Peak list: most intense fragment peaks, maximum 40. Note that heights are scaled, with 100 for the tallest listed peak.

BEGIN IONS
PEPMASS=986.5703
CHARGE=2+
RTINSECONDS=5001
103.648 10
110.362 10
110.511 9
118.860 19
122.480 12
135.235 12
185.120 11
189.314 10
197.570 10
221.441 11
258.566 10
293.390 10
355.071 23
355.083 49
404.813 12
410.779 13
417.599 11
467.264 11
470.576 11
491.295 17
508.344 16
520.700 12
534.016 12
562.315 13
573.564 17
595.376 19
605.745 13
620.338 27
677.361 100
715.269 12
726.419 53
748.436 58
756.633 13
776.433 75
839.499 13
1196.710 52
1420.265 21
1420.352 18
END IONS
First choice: [TMTpro]-WEGVPFILMSGK[TMTpro], probability 99%
Modified residues: a TMTpro tag on the N-terminus and a TMTpro tag on K12
Chemical formula: C81[13C]14H148N16[15N]4O22S
Intensity explained: 52%
Cleavages seen: 8 of 11
Protein match: GDH/6PGL endoplasmic bifunctional protein (H6pd, Q8CFX1)
Location: 346-357
Protein's organism: Mus musculus
Observed mass: 1971.126 Da
Residues whose order the peaks leave open: P5-I7, G11-K12
Assigned peaks:
508.344 → y2
595.376 → y3
726.419 → y4
839.499 → y5
1196.710 → y8
491.295 → b1
620.338 → b2
677.361 → b3
776.433 → b4
748.436 → a4

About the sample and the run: The sample was sourced from Mus musculus. Conditions of this sample: run type: fraction series; material: white adipose tissue; fraction: basic pH reverse phase fraction 19. The digesting enzyme was trypsin. Which instrument and fragmentation? Q Exactive HF and HCD.